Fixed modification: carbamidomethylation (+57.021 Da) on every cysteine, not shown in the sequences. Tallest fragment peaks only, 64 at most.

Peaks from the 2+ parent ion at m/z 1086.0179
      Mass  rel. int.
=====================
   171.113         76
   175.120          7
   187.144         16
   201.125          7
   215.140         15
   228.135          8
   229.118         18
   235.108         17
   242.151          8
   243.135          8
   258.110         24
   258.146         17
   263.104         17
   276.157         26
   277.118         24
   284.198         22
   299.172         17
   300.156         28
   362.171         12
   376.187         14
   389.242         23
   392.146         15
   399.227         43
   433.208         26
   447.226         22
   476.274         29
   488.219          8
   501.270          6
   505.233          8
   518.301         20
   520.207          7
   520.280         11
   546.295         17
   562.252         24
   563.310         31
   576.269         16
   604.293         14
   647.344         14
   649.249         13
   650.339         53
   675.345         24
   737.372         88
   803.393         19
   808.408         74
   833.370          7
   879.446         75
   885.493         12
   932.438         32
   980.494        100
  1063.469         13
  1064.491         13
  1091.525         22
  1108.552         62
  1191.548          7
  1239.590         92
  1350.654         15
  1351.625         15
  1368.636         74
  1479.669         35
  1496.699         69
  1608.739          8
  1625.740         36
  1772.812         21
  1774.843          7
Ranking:
#1 VALDFEQEMQTAASSSSIEK | 50%
#2 VALDFEQEMQTAASSSSLEK | 50%
I/L variants: identical fragment masses.
Neutral mass: 2170.021 Da
Assignments (best match): b_2 171.11; internal SI 201.13; internal IE-CO 215.14; internal LD 229.12; internal DF-CO 235.11; internal IE 243.14; internal EQ 258.11; y_2-H2O 258.15; internal DF 263.10; y_2 276.16; internal FE 277.12; b_3 284.20; internal ALD 300.16; internal LDF 376.19; y_3 389.24; internal DFE 392.15; b_4 399.23; internal ALDF 447.23; y_4 476.27; internal LDFE 505.23; a_5 518.30; internal DFEQ 520.21; b_5 546.30; y_5 563.31; a_6 647.34; y_6 650.34; b_6 675.35; y_7 737.37; b_7 803.39; y_8 808.41; y_9 879.45; b_8 932.44; y_10 980.49; y_11-NH3 1091.53; y_11 1108.55; b_10 1191.55; y_12 1239.59; y_13-NH3 1351.63; y_13 1368.64; y_14-NH3 1479.67; y_14 1496.70; b_15 1608.74; y_15 1625.74; y_16 1772.81

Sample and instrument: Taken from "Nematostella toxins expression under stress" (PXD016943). Organism of origin: Nematostella vectensis. Sample details: material: whole polyps (3 females pooled); strain: North Carolina population; treatment: control (20 °C, normal conditions). Proteolysis: trypsin. Note that the data were acquired on Q Exactive with HCD fragmentation.